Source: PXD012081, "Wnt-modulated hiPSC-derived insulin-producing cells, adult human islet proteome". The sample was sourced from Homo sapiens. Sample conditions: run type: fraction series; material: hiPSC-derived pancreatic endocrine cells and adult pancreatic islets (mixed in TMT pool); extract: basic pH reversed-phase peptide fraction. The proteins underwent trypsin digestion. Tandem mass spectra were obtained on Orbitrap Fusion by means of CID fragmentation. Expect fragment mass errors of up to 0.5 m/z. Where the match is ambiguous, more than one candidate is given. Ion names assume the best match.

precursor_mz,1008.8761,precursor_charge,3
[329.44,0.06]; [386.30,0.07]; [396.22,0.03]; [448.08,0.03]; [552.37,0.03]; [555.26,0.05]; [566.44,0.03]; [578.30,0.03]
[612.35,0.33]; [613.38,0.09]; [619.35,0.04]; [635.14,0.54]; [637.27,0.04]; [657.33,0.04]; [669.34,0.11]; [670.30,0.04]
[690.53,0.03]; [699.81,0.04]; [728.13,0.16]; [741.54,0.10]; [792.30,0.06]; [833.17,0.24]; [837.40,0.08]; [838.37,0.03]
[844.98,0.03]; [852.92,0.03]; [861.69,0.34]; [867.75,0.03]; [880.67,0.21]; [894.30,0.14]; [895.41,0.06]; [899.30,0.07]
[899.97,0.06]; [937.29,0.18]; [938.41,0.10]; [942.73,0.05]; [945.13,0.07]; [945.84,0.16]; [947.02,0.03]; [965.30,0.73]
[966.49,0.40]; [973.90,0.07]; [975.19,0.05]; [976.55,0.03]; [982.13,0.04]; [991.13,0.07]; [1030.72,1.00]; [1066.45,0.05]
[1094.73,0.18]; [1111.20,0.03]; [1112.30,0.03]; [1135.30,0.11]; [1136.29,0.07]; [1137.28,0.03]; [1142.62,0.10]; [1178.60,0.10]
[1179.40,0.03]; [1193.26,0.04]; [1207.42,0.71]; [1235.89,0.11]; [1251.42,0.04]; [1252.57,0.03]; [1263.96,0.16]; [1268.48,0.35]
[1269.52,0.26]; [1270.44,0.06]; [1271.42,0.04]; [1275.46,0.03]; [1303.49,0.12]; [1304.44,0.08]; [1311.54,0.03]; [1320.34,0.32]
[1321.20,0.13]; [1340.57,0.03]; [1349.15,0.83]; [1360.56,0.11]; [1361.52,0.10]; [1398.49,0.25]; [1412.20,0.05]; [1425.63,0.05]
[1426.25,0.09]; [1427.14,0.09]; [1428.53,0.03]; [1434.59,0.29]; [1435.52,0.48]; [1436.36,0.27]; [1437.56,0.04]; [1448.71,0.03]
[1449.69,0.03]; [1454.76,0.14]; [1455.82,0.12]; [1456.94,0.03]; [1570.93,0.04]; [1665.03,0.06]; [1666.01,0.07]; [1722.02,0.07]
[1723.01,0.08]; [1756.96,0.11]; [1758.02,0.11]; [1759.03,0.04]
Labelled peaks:
y5	555.26
y7 +EG	741.54
y9++ +GK[TMT6plex]	578.30
y10 +P[Oxidation]	1268.48
y10++	635.14
y12 +GE	1454.76
y12++	728.13
y14++ +PL	833.17
y15 +G	1722.02
y15++	861.69
y17++ +PA	945.84
y18++ +G	973.90
y19++ +P[Oxidation]	1030.72
y21++ +GA	1094.73
y23++ +PA	1178.60
y25++ +P[Oxidation]G	1263.96
y26++ +P[Oxidation]	1320.34
y26+++	880.67
y27++ +G	1349.15
b2 +[TMT6plex]-VG	386.30
b5 +P[Oxidation]P[Oxidation]G	669.34
b7 +PA	837.40
b8 +G	894.30
b9 +A	965.30
b11 +P[Oxidation]G	1135.30
b13 +PA	1303.49
b14 +G	1360.56
b16 +PL	1570.93
b18 +GE	1756.96
b21++ +P[Oxidation]GK[TMT6plex]	1142.62
b23++ +EG	1235.89
b27++	1426.25
y6 or b4	612.35
y24++ or b22++	1207.42
b5 isotope	670.30
b7 isotope	838.37
b8 isotope	895.41
b9 isotope	966.49
b11 isotope	1136.29
y10 isotope	1269.52
b13 isotope	1304.44
b14 isotope	1361.52
y12 isotope	1455.82
y15 isotope	1723.01
b18 isotope	1758.02
Sequence: [TMT6plex]-VGP[Oxidation]P[Oxidation]GPAGAP[Oxidation]GPAGPLGEP[Oxidation]GK[TMT6plex]EGPP[Oxidation]GLR
Reliability: low, 55%
Next best: [TMT6plex]-VGPP[Oxidation]GP[Oxidation]AGAP[Oxidation]GPAGPLGEP[Oxidation]GK[TMT6plex]EGPP[Oxidation]GLR (very low, 5%)
These differ only in where the modification sits.
Measured neutral mass: 3023.606 Da